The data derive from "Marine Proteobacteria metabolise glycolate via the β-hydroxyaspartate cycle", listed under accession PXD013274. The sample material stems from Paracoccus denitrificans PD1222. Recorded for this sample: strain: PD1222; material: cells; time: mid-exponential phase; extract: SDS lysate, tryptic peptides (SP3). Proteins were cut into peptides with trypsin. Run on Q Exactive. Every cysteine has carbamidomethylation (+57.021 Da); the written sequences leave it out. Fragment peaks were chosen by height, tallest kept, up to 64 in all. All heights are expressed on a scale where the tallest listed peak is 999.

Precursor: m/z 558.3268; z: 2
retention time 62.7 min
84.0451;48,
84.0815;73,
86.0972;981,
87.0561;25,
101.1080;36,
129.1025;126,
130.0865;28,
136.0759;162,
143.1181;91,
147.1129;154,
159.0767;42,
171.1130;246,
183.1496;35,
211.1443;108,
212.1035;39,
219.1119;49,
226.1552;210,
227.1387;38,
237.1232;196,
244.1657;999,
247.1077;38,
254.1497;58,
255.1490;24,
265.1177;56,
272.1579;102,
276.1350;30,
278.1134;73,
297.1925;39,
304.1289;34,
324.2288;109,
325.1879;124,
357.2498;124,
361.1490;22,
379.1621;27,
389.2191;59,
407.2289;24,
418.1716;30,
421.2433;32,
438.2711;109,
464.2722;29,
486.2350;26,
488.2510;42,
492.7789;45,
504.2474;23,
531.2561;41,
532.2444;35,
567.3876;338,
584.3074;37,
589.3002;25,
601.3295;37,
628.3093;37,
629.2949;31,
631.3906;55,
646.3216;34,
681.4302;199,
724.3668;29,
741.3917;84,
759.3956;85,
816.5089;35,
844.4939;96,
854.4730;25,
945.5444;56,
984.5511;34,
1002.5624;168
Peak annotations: y1 +K = 147.11; y2 +P = 244.17; y3 +L = 357.25; y5 +PL = 567.39; y6 +N = 681.43; y7 +Y = 844.49; y8 +T = 945.54; y9 +G = 1002.56; b2 +LG = 171.11; b3 +T = 272.16; b6 +YNP = 646.32; y1-18 = 129.10; y1-17 = 130.09; y2-18 = 226.16; y2-17 = 227.14; y8-18^2 = 464.27; y9-18 = 984.55; y9-18^2 = 492.78; b3-18 = 254.15; b5-18 = 531.26; b5-17 = 532.24; b6-18 = 628.31; b6-17 = 629.29; b7-18 = 741.39; b8-18 = 854.47; a2 = 143.12; internal-GT = 159.08; internal-PL-28 = 183.15; internal-PL = 211.14; internal-NP = 212.10; internal-TY-28 = 237.12; internal-TY-18 = 247.11; internal-TY = 265.12; internal-YN = 278.11; internal-PLL = 324.23; internal-NPL = 325.19; internal-TYN-18 = 361.15; internal-TYN = 379.16; internal-NPLL = 438.27; internal-YNPL = 488.25; imm K-17 = 84.08; imm L/I = 86.10; imm N = 87.06; imm K = 101.11; imm Y = 136.08
Possible sequences: {"LGTYNPLLPK": "very high"}
PTMs: none; Monoisotopic mass: 1114.6386 Da; Error: +0.4 ppm; Matched intensity: 89%; Backbone bonds with an ion: 9 of 9; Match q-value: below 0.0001; Protein: Small ribosomal subunit protein bS16 (rpsP, A1B8V3); Location: 37-46; Neutral mass: 1114.639 Da; Stretches of unproven order: none